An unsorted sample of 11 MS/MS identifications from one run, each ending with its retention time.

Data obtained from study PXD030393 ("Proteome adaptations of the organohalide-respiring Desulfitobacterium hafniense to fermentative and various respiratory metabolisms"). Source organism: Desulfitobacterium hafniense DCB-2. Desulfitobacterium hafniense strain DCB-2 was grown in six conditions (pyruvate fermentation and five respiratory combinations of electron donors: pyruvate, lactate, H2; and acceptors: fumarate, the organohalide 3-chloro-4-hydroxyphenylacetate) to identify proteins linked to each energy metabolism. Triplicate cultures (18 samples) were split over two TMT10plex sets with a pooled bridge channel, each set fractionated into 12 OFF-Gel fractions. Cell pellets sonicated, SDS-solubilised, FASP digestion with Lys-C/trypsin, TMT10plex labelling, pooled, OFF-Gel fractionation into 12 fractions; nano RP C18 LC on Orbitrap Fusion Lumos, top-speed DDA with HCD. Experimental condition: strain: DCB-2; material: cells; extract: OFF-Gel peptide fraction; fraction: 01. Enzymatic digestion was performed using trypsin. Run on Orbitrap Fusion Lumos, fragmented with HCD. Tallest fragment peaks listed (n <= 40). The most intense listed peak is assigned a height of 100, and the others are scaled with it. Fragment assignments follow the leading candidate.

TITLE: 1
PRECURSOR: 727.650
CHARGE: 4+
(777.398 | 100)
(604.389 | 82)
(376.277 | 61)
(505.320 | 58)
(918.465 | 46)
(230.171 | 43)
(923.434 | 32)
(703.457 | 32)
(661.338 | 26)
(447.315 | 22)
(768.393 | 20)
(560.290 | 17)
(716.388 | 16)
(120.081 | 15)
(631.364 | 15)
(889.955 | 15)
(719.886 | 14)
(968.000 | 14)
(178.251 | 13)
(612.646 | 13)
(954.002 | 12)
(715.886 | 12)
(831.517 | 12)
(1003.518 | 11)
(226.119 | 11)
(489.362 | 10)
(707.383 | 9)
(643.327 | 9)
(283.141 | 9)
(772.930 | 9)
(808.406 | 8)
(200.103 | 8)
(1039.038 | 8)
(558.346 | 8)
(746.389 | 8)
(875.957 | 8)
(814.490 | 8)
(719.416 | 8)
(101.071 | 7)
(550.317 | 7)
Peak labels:
* 376.277 = y1 +K(+229.16)
* 505.320 = y2 +E
* 604.389 = y3 +V
* 703.457 = y4 +V
* 831.517 = y5 +Q
* 560.290 = b4
* 661.338 = b5 +T
* 808.406 = b6 +F
* 923.434 = b7 +D
* 719.886 = b10^2+ +GTK(+229.16)
* 777.398 = b11^2+ +D
* 889.955 = b13^2+ +PQ
* 918.465 = b14^2+ +G
* 968.000 = b15^2+ +V
* 1003.518 = b16^2+ +A
* 1039.038 = b17^2+ +A
* 814.490 = y5-NH3
* 643.327 = b5-H2O
* 768.393 = b11-H2O^2+
* 200.103 = internal AQ
* 226.119 = internal PQ
* 283.141 = internal PQG
* 631.364 = internal DGTK(+229.16)
* 101.071 = imm. Q
* 120.081 = imm. F
* 230.171 = tag ion
Assignment: (+229.16)-SGGETFDGTK(+229.16)DPQGVAAQVVEK(+229.16)
Match probability: 0.99
Not ruled out: nothing close
Elution time: 83.2 minutes

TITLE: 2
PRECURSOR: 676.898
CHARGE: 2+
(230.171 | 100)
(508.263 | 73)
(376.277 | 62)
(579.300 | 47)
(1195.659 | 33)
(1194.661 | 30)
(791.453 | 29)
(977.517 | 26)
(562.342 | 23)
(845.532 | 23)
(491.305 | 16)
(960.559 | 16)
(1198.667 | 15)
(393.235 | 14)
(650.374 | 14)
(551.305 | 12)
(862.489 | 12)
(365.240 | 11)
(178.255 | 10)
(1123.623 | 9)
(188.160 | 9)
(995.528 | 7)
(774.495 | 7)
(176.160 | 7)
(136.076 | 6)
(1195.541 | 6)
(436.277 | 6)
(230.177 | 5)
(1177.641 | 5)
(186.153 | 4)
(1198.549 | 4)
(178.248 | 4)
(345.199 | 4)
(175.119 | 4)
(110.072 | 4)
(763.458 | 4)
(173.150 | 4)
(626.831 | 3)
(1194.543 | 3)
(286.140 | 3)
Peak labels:
* 376.277 = y1 +K(+229.16)
* 491.305 = y2 +D
* 562.342 = y3 +A
* 774.495 = y5 +VL
* 845.532 = y6 +A
* 960.559 = y7 +D
* 393.235 = b1 +(+229.16)-Y
* 508.263 = b2 +D
* 579.300 = b3 +A
* 791.453 = b5 +VL
* 862.489 = b6 +A
* 977.517 = b7 +D
* 365.240 = a1
* 551.305 = a3
* 763.458 = a5
* 286.140 = internal DAV
* 136.076 = imm. Y
* 230.171 = tag ion
Assignment: (+229.16)-YDAVLADK(+229.16)
Match probability: 0.99
Not ruled out: nothing close
Elution time: 80.4 minutes

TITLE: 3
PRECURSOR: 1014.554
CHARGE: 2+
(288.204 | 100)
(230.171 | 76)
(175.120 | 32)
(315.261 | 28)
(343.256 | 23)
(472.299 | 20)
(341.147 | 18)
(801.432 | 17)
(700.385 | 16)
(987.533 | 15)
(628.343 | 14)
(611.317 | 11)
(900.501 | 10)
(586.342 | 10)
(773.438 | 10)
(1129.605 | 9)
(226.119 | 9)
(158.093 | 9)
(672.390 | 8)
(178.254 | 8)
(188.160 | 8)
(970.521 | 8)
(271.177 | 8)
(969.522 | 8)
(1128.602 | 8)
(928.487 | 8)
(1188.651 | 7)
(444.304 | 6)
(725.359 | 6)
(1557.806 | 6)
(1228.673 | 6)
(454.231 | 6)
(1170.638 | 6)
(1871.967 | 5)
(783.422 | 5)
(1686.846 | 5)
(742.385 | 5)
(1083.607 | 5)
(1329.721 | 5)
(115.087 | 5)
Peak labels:
* 175.120 = y1 +R
* 288.204 = y2 +L
* 628.343 = y5 +PQD
* 742.385 = y6 +N
* 928.487 = y8 +SV
* 1128.602 = y10 +SI
* 343.256 = b1 +(+229.16)-I
* 472.299 = b2 +E
* 586.342 = b3 +N
* 700.385 = b4 +N
* 801.432 = b5 +T
* 900.501 = b6 +V
* 987.533 = b7 +S
* 158.093 = y1-NH3
* 271.177 = y2-NH3
* 611.317 = y5-NH3
* 725.359 = y6-NH3
* 783.422 = b5-H2O
* 969.522 = b7-H2O
* 315.261 = a1
* 444.304 = a2
* 672.390 = a4
* 773.438 = a5
* 226.119 = internal PQ
* 341.147 = internal PQD
* 454.231 = internal PQDL
* 230.171 = tag ion
* 970.521 = b7-H2O isotope
* 1129.605 = y10 isotope
Assignment: (+229.16)-IENNTVSISVNPQDLR
Match probability: 0.99
Not ruled out: nothing close
Elution time: 89.3 minutes

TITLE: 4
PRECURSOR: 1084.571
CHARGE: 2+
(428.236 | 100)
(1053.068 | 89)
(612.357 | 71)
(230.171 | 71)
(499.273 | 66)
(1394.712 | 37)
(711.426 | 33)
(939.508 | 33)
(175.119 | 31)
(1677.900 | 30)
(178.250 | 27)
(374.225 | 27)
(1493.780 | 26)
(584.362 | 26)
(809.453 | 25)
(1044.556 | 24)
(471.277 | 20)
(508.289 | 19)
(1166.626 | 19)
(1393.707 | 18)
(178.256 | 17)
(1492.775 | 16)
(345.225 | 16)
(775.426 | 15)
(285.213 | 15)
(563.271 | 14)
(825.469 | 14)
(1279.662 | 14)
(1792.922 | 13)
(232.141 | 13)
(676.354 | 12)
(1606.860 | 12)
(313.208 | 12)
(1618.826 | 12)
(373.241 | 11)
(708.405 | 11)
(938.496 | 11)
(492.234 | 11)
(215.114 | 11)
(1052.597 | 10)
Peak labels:
* 175.119 = y1 +R
* 232.141 = y2 +G
* 345.225 = y3 +L
* 508.289 = y4 +Y
* 708.405 = y6 +TV
* 809.453 = y7 +T
* 938.496 = y8 +E
* 1279.662 = y11 +NLN
* 1393.707 = y12 +N
* 1492.775 = y13 +V
* 492.234 = b2 +(+229.16)-M(+15.99)D
* 563.271 = b3 +A
* 676.354 = b4 +L
* 775.426 = b5 +V
* 215.114 = y2-NH3
* 428.236 = b2-CH4SO
* 499.273 = b3-CH4SO
* 612.357 = b4-CH4SO
* 711.426 = b5-CH4SO
* 825.469 = b6-CH4SO
* 939.508 = b7-CH4SO
* 1052.597 = b8-CH4SO
* 230.171 = tag ion
* 1493.780 = y13 isotope
Assignment: (+229.16)-M(+15.99)DALVNNLNETTVYLGR
Match probability: 0.99
Not ruled out: nothing close
Elution time: 96.0 minutes

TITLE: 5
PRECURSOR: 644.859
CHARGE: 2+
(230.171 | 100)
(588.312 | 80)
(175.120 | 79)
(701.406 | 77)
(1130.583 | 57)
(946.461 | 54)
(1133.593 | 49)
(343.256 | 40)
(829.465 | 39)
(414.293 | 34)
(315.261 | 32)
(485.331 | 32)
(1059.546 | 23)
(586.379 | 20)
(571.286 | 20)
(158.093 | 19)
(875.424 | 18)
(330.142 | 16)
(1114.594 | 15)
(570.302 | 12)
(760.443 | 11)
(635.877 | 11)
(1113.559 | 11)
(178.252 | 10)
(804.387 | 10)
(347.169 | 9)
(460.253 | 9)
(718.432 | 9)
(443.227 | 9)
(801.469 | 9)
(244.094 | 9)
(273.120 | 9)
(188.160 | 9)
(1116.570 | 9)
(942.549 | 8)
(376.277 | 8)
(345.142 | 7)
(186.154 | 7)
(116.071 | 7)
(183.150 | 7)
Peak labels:
* 175.120 = y1 +R
* 347.169 = y3 +GD
* 460.253 = y4 +L
* 588.312 = y5 +Q
* 804.387 = y7 +TD
* 875.424 = y8 +A
* 946.461 = y9 +A
* 343.256 = b1 +(+229.16)-L
* 414.293 = b2 +A
* 485.331 = b3 +A
* 586.379 = b4 +T
* 701.406 = b5 +D
* 829.465 = b6 +Q
* 942.549 = b7 +L
* 1114.594 = b9 +GD
* 158.093 = y1-NH3
* 273.120 = y2-NH3
* 330.142 = y3-NH3
* 443.227 = y4-NH3
* 570.302 = y5-H2O
* 571.286 = y5-NH3
* 315.261 = a1
* 801.469 = a6
* 244.094 = internal DQ
* 345.142 = internal TDQ
* 230.171 = tag ion
Assignment: (+229.16)-LAATDQLGDR
Match probability: 0.99
Not ruled out: nothing close
Elution time: 68.2 minutes

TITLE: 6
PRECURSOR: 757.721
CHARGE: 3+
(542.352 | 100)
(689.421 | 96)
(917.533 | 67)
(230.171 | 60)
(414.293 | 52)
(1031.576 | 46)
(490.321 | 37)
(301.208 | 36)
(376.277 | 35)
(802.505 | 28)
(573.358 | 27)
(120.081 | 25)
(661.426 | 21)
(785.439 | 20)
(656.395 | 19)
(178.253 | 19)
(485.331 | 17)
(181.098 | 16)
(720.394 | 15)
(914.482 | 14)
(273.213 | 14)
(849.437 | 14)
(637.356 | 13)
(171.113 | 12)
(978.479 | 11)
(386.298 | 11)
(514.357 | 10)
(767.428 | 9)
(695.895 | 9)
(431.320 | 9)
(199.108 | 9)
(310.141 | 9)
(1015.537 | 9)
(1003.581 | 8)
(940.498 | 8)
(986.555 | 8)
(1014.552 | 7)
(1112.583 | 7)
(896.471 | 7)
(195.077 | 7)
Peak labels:
* 376.277 = y1 +K(+229.16)
* 490.321 = y2 +N
* 637.356 = y3 +M(+15.99)
* 301.208 = b1 +(+229.16)-A
* 414.293 = b2 +I
* 542.352 = b3 +Q
* 689.421 = b4 +F
* 802.505 = b5 +I
* 917.533 = b6 +D
* 1031.576 = b7 +N
* 573.358 = y3-CH4SO
* 720.394 = y4-CH4SO
* 849.437 = y5-CH4SO
* 978.479 = y6-CH4SO
* 1014.552 = b7-NH3
* 273.213 = a1
* 386.298 = a2
* 514.357 = a3
* 661.426 = a4
* 1003.581 = a7
* 171.113 = internal PT-CO
* 181.098 = internal PT-H2O
* 199.108 = internal PT
* 120.081 = imm. F
* 230.171 = tag ion
Assignment: (+229.16)-AIQFIDNPTEEM(+15.99)M(+15.99)NK(+229.16)
Match probability: 0.99
Not ruled out: nothing close
Elution time: 88.3 minutes

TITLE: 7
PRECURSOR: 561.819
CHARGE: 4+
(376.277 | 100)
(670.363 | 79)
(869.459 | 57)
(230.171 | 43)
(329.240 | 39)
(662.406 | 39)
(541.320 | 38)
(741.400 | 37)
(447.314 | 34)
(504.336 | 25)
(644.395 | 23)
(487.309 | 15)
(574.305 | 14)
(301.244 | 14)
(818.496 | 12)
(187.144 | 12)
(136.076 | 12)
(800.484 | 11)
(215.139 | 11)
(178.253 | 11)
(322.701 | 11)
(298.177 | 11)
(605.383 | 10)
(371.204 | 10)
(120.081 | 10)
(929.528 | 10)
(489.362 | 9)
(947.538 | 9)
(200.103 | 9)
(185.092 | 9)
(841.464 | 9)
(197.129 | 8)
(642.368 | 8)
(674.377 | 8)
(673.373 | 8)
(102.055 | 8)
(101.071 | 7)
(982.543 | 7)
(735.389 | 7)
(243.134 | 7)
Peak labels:
* 376.277 = y1 +K(+229.16)
* 504.336 = y2 +Q
* 605.383 = y3 +T
* 662.406 = y4 +G
* 818.496 = y6 +GV
* 947.538 = y7 +E
* 329.240 = b1 +(+229.16)-V
* 541.320 = b3 +PD
* 670.363 = b4 +E
* 741.400 = b5 +A
* 869.459 = b6 +Q
* 982.543 = b7 +I
* 487.309 = y2-NH3
* 644.395 = y4-H2O
* 322.701 = y4-H2O^2+
* 800.484 = y6-H2O
* 929.528 = y7-H2O
* 301.244 = a1
* 642.368 = a4
* 841.464 = a6
* 187.144 = internal IT-CO
* 197.129 = internal IT-H2O
* 200.103 = internal AQ
* 215.139 = internal IT
* 243.134 = internal IE
* 101.071 = imm. Q
* 102.055 = imm. E
* 230.171 = tag ion
Assignment: (+229.16)-VPDEAQITTIEGVGTQK(+229.16)
Match probability: 0.99
Not ruled out: nothing close
Elution time: 91.7 minutes

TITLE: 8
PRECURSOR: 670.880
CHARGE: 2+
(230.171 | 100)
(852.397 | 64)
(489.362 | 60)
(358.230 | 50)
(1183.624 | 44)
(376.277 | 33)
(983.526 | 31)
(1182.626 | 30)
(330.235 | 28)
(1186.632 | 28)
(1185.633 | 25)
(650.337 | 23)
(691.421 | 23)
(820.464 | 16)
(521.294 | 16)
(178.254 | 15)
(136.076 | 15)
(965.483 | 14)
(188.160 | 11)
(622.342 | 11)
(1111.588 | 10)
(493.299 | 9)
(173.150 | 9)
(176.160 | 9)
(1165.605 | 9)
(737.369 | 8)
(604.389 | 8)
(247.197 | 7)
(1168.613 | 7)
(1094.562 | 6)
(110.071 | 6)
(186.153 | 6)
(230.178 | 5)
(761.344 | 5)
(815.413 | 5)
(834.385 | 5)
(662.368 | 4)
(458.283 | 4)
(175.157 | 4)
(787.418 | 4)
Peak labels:
* 376.277 = y1 +K(+229.16)
* 489.362 = y2 +L
* 604.389 = y3 +D
* 691.421 = y4 +S
* 820.464 = y5 +E
* 983.526 = y6 +Y
* 358.230 = b1 +(+229.16)-Q
* 521.294 = b2 +Y
* 650.337 = b3 +E
* 737.369 = b4 +S
* 852.397 = b5 +D
* 965.483 = b6 +L
* 834.385 = b5-H2O
* 330.235 = a1
* 493.299 = a2
* 622.342 = a3
* 662.368 = precursor-NH3^2+
* 136.076 = imm. Y
* 230.171 = tag ion
Assignment: (+229.16)-QYESDLK(+229.16)
Match probability: 0.99
Not ruled out: nothing close
Elution time: 65.2 minutes

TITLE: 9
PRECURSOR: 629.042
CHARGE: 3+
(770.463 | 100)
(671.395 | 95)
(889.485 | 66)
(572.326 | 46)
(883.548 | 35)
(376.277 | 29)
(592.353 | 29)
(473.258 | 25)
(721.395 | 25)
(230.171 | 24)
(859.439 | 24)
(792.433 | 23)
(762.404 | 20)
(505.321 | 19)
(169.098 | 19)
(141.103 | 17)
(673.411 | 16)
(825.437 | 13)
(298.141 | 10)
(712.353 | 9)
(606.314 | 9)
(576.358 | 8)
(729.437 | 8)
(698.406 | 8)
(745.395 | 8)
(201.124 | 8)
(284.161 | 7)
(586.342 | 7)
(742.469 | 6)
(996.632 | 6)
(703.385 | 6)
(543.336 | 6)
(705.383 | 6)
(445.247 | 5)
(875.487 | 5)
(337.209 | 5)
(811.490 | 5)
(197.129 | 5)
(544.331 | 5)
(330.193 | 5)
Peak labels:
* 376.277 = y1 +K(+229.16)
* 505.321 = y2 +E
* 592.353 = y3 +S
* 721.395 = y4 +E
* 792.433 = y5 +A
* 889.485 = y6 +P
* 445.247 = y6^2+
* 473.258 = b2 +(+229.16)-NE
* 572.326 = b3 +V
* 671.395 = b4 +V
* 770.463 = b5 +V
* 883.548 = b6 +I
* 996.632 = b7 +L
* 703.385 = y4-H2O
* 544.331 = a3
* 742.469 = a5
* 141.103 = internal PA-CO
* 169.098 = internal PA
* 298.141 = internal PAE
* 230.171 = tag ion
Assignment: (+229.16)-NEVVVILPAESEK(+229.16)
Match probability: 0.99
Not ruled out: nothing close
Elution time: 94.3 minutes

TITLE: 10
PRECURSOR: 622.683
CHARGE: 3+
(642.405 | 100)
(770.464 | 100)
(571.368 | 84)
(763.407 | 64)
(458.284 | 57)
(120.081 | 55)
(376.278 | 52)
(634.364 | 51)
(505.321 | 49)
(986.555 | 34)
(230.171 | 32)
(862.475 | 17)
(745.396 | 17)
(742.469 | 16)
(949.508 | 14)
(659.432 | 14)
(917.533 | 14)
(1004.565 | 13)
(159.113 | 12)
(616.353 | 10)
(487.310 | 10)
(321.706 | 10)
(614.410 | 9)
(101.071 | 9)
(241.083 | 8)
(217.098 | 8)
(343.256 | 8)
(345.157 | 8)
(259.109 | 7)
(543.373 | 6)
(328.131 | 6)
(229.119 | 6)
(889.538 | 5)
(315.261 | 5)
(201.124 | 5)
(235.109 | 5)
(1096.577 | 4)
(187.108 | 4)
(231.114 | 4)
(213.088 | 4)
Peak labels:
* 376.278 = y1 +K(+229.16)
* 505.321 = y2 +E
* 634.364 = y3 +E
* 763.407 = y4 +E
* 862.475 = y5 +V
* 949.508 = y6 +S
* 1096.577 = y7 +F
* 343.256 = b1 +(+229.16)-I
* 458.284 = b2 +D
* 571.368 = b3 +L
* 642.405 = b4 +A
* 770.464 = b5 +Q
* 917.533 = b6 +F
* 1004.565 = b7 +S
* 487.310 = y2-H2O
* 616.353 = y3-H2O
* 745.396 = y4-H2O
* 986.555 = b7-H2O
* 315.261 = a1
* 543.373 = a3
* 614.410 = a4
* 742.469 = a5
* 889.538 = a6
* 159.113 = internal SV-CO
* 187.108 = internal SV
* 201.124 = internal DL-CO
* 217.098 = internal FS-H2O
* 229.119 = internal DL
* 235.109 = internal FS
* 101.071 = imm. Q
* 120.081 = imm. F
* 230.171 = tag ion
Assignment: (+229.16)-IDLAQFSVEEEK(+229.16)
Match probability: 0.99
Not ruled out: nothing close
Elution time: 101.3 minutes

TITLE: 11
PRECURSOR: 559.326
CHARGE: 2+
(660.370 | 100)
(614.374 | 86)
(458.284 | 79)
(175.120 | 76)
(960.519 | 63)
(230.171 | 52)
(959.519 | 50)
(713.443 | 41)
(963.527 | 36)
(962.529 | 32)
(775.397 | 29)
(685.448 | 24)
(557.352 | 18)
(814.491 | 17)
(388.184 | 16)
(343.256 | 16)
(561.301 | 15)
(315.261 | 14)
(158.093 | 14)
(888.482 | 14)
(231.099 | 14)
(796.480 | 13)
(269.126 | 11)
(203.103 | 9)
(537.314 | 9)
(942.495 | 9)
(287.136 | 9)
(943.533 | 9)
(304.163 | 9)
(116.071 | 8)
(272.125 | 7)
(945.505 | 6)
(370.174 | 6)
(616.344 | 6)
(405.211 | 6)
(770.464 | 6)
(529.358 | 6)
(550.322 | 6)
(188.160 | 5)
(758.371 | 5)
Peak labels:
* 175.120 = y1 +R
* 304.163 = y2 +E
* 405.211 = y3 +T
* 561.301 = y5 +GV
* 660.370 = y6 +V
* 775.397 = y7 +D
* 343.256 = b1 +(+229.16)-L
* 458.284 = b2 +D
* 557.352 = b3 +V
* 614.374 = b4 +G
* 713.443 = b5 +V
* 814.491 = b6 +T
* 943.533 = b7 +E
* 158.093 = y1-NH3
* 287.136 = y2-NH3
* 388.184 = y3-NH3
* 758.371 = y7-NH3
* 796.480 = b6-H2O
* 315.261 = a1
* 529.358 = a3
* 685.448 = a5
* 550.322 = precursor-H2O^2+
* 203.103 = internal TE-CO
* 231.099 = internal TE
* 272.125 = internal DVG
* 230.171 = tag ion
Assignment: (+229.16)-LDVGVTER
Match probability: 0.99
Not ruled out: nothing close
Elution time: 70.9 minutes